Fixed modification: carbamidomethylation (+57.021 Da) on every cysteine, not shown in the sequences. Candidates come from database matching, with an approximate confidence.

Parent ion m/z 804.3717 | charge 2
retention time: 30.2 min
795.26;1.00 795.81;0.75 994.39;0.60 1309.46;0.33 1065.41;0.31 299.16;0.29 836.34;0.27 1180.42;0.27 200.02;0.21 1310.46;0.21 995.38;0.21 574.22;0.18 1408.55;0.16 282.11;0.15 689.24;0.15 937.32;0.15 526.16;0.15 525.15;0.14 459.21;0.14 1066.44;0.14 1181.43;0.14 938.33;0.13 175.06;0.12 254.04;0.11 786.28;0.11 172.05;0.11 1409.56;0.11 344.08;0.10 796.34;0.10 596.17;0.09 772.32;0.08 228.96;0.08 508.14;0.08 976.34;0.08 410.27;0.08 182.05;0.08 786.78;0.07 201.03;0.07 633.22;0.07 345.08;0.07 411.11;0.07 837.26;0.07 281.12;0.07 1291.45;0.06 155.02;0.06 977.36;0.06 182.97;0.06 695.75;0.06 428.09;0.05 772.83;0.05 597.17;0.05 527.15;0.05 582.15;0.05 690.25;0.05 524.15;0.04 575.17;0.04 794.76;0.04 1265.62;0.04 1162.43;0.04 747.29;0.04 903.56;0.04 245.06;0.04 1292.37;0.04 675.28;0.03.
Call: QAVEDAGTFDDNAVR
Probability: 0.99
Theoretical neutral mass: 1606.7223 Da
Precursor error: +4.1 ppm
Explained intensity: 72%
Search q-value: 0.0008
Neutral mass: 1606.729 Da
Residues the ladder does not order: Q1-A2, N12-V14
Annotation:
795.26;1.00 [parent-H2O++] 795.81;0.75 [?] 994.39;0.60 [y9] 1309.46;0.33 [y12] 1065.41;0.31 [y10] 299.16;0.29 [b3] 836.34;0.27 [y7] 1180.42;0.27 [y11] 200.02;0.21 [b2] 1310.46;0.21 [y12 isotope] 995.38;0.21 [y9 isotope] 574.22;0.18 [y5] 1408.55;0.16 [y13] 282.11;0.15 [b3-NH3] 689.24;0.15 [y6] 937.32;0.15 [y8] 526.16;0.15 [b5-NH3] 525.15;0.14 [b5-H2O] 459.21;0.14 [y4] 1066.44;0.14 [y10 isotope] 1181.43;0.14 [y11 isotope] 938.33;0.13 [?] 175.06;0.12 [y1] 254.04;0.11 [?] 786.28;0.11 [?] 172.05;0.11 [a2] 1409.56;0.11 [y13 isotope] 344.08;0.10 [?] 796.34;0.10 [?] 596.17;0.09 [b6-H2O] 772.32;0.08 [b8] 228.96;0.08 [?] 508.14;0.08 [?] 976.34;0.08 [y9-H2O] 410.27;0.08 [?] 182.05;0.08 [b2-H2O] 786.78;0.07 [?] 201.03;0.07 [?] 633.22;0.07 [?] 345.08;0.07 [?] 411.11;0.07 [?] 837.26;0.07 [y7 isotope] 281.12;0.07 [b3-H2O] 1291.45;0.06 [y12-H2O] 155.02;0.06 [?] 977.36;0.06 [?] 182.97;0.06 [?] 695.75;0.06 [y13-H2O++] 428.09;0.05 [b4] 772.83;0.05 [?] 597.17;0.05 [?] 527.15;0.05 [b5-NH3 isotope] 582.15;0.05 [?] 690.25;0.05 [y6 isotope] 524.15;0.04 [y10-H2O++] 575.17;0.04 [y5 isotope] 794.76;0.04 [?] 1265.62;0.04 [?] 1162.43;0.04 [y11-H2O] 747.29;0.04 [?] 903.56;0.04 [?] 245.06;0.04 [?] 1292.37;0.04 [?] 675.28;0.03 [?].

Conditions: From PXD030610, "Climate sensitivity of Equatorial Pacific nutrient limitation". Conditions of this sample: organism: marine plankton community; material: filtered near-surface seawater particles. The peptides come from proteins digested with trypsin. The instrument in this experiment was Orbitrap Fusion. Fragment masses are of low resolution, good to about 0.5 m/z.